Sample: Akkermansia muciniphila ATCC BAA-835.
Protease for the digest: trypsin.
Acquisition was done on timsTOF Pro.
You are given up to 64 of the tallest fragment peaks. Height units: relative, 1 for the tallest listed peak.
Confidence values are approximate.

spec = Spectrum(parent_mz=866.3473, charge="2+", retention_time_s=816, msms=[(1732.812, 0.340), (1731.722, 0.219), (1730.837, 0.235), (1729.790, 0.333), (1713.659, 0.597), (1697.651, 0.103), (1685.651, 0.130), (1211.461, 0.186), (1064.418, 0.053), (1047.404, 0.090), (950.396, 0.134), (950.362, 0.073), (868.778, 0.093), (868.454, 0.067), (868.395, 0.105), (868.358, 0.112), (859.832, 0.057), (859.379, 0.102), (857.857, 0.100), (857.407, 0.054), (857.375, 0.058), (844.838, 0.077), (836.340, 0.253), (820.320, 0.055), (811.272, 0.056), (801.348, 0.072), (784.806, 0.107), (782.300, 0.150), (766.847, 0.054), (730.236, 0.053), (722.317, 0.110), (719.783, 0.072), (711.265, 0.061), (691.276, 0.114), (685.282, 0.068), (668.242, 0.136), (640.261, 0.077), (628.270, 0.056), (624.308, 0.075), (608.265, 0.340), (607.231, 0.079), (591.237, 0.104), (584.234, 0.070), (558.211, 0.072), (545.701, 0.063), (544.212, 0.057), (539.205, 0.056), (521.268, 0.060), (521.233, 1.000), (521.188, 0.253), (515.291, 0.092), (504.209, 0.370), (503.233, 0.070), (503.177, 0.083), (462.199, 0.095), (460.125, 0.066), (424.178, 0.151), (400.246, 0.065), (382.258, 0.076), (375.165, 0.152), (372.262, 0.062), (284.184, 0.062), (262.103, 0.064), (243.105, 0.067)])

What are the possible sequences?
FEEDFNNNNSPYNQ
Confidence in the match: firm
Competing matches: nothing close

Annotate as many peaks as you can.
int(PYN): 375.165
y(3): 424.178
int(NSPY): 462.199
b(4)-H2O: 503.177
y(4)-NH3: 504.209
b(4): 521.188
y(4): 521.233
y(5)-NH3: 591.237
y(5): 608.265
y(6): 722.317
b(6): 782.300
y(7): 836.340
y(8): 950.396
y(9)-NH3: 1047.404
y(9): 1064.418
b(10): 1211.461